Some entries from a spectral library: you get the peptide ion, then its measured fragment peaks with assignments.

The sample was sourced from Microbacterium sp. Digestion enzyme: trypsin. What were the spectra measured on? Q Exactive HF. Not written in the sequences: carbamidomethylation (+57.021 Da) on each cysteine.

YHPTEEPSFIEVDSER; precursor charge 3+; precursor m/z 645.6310
136.076: 363 "Imm-Y"
167.082: 1012 "int(PS-H2O)"
171.112: 603 "int(PT-CO)"
175.119: 3391 "y1"
183.113: 993
185.092: 400 "int(PS)"
199.107: 687 "int(PT)"
215.139: 981 "int(IE-CO)"
231.124: 299
233.166: 1570 "int(FI-CO)"
243.133: 1495 "int(IE)"
261.160: 493 "int(FI)"
273.133: 374 "a2"
284.103: 1136
301.130: 4312 "b2"
304.163: 805 "y2"
328.150: 703 "int(PTE)"
391.194: 4797 "y3"
439.182: 310
457.194: 3376 "int(PTEE)"
458.191: 336
506.221: 4417 "y4"
605.290: 7104 "y5"
623.269: 906
624.263: 342
628.270: 301 "b5"
716.320: 1371 "y6-H2O"
734.332: 10000 "y6"
757.318: 3130 "b6"
823.478: 964
847.416: 3674 "y7"
923.388: 2505 "b8-H2O"
941.407: 1431 "b8"
994.482: 778 "y8"
1060.478: 385 "a9"
1061.480: 394 "a9 iso1"
1070.458: 1166 "b9-H2O"
1082.515: 348
1088.465: 2766 "b9"
1178.554: 347
Match confidence: 99%

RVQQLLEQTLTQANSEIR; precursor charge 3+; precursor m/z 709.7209
147.112: 3228
158.092: 3245 "y1-NH3"
173.128: 3523
175.119: 5122 "y1"
186.087: 4336 "int(AN)"
201.123: 1122
214.143: 1265
226.120: 1115
227.173: 1200 "int(LL)"
285.155: 4453
288.202: 3184 "y2"
328.160: 1118
356.193: 1798 "int(VQQ)"
494.309: 4382
512.292: 1569 "b4"
618.323: 1613 "y5"
625.378: 3679 "b5"
689.353: 5952 "y6"
738.457: 5894 "b6"
807.471: 1226
817.420: 4197 "y7"
867.498: 5518 "b7"
878.506: 3235
918.464: 10000 "y8"
991.599: 1084
995.561: 1807 "b8"
1031.547: 1799 "y9"
1062.636: 1378
1078.590: 1262 "b9-H2O"
1132.590: 1470 "y10"
1133.657: 3538
1134.676: 1901
Match confidence: 99%

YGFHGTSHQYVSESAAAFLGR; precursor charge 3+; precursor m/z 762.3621
175.120: 1488 "y1"
430.232: 1942
492.294: 1156 "y4"
634.366: 2058 "y6"
705.408: 1696 "y7"
792.436: 4437 "y8"
877.448: 1510
887.382: 1409 "b8"
921.481: 1425 "y9"
1008.508: 10000 "y10"
1107.571: 2170 "y11"
1270.641: 1871 "y12"
Match confidence: 99%